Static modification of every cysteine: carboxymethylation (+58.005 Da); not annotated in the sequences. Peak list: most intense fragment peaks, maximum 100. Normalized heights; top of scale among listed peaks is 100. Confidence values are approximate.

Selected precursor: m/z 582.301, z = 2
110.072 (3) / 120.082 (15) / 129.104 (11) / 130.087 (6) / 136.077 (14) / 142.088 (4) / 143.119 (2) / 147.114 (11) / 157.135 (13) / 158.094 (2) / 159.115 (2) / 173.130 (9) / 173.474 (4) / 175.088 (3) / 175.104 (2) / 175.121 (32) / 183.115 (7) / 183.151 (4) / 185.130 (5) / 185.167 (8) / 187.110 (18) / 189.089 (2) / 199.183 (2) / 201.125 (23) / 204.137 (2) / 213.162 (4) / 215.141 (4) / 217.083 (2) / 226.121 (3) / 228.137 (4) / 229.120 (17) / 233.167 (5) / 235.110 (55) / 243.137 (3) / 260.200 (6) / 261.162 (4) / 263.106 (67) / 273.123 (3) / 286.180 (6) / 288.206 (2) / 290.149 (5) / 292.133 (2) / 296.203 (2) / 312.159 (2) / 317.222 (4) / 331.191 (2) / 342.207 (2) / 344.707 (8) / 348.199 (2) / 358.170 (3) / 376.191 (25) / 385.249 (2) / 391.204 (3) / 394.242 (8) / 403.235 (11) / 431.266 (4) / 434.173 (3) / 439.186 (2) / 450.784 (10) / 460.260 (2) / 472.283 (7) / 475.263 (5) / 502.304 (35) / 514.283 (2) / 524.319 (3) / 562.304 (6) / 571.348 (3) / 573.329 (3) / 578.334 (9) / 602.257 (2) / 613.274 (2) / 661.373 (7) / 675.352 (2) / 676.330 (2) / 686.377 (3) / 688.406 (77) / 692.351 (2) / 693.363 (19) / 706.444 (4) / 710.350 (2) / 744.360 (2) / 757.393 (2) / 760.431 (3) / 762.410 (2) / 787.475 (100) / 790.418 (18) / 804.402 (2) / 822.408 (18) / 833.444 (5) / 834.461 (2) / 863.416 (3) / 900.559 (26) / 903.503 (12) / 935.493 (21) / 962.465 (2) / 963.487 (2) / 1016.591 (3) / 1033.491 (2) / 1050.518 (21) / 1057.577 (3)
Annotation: a2 at 201.125, y9 at 1050.518, y8 at 935.493, y6 at 693.363, y7 at 822.408, b2 at 229.120, Imm-F at 120.082, y1-H2O at 129.104, y1 at 147.114, y5 at 578.334, y2 at 260.200, y1-NH3 at 130.087, y3 at 317.222, y4 at 431.266, y9-NH3 at 1033.491, y7-H2O at 804.402, y6-H2O at 675.352, b3 at 342.207
Ranked matches: {"IDLEDFNGIK": "secure"}
PTMs: none; Molecular formula: C52H82N12O18; Calculated monoisotopic mass: 1162.5870 Da; Share of listed intensity explained: 20%; Bond coverage: 9 of 9; Neutral mass: 1162.587 Da; Order not shown by the fragments: none

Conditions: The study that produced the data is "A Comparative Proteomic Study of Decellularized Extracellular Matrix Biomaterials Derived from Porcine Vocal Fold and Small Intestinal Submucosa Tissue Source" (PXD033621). organism=Sus scrofa. Cleavage enzyme: trypsin. Note that the instrument was Orbitrap Fusion.